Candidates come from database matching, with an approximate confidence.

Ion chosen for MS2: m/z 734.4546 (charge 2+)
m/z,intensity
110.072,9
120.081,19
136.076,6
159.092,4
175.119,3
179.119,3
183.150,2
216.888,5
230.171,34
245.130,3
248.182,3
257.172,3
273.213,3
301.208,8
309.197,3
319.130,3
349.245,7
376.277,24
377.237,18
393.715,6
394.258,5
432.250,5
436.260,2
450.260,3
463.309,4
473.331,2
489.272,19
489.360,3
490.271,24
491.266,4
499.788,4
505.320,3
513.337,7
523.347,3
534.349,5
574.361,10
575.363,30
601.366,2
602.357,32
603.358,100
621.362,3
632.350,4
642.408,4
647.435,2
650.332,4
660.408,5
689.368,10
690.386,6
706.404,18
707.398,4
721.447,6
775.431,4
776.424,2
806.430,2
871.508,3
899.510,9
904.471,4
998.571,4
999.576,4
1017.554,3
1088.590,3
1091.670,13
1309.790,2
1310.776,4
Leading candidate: [+229.1629]-FPFISLASK[+229.1629], probability 99%
Mods: a TMT 6/10/11-plex tag on the N-terminus and a TMT 6/10/11-plex tag on K9; Error: +3.0 ppm; Matched intensity: 41%; Backbone bonds with an ion: 6 of 8; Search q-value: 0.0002; Measured neutral mass: 1466.895 Da; Stretches of unproven order: P2-F3, I4-S5
Assignments: 120.081 [F immonium] | 230.171 [cleaved tag] | 349.245 [a1+] | 376.277 [y1+] | 377.237 [b1+] | 463.309 [y2+] | 534.349 [y3+] | 603.358 [b3-H2O+] | 621.362 [b3+] | 647.435 [y4+] | 1091.670 [y8+]
Further peaks fit a co-eluting peptide: [+229.1629]-SSLDGPIVLAIEDFHK[+229.1629] [z=3] - 513.337 [y2+] | 632.350 [b4+] | 660.408 [y3+] | 689.368 [b5+] | 775.431 [y4+] | 899.510 [b7+] | 904.471 [y5+] | 998.571 [b8+] | 1017.554 [y6+]

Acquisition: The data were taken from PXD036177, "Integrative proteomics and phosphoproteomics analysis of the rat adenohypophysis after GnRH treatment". Source organism: Rattus norvegicus. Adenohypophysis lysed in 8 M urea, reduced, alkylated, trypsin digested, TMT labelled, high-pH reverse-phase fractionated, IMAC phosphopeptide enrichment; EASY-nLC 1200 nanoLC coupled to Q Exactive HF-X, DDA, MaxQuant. Recorded for this sample: material: adenohypophysis; multiplexed conditions: negative control and GnRH (gonadorelin) treated. The enzyme used for digestion was trypsin. Note that fragmentation was by HCD.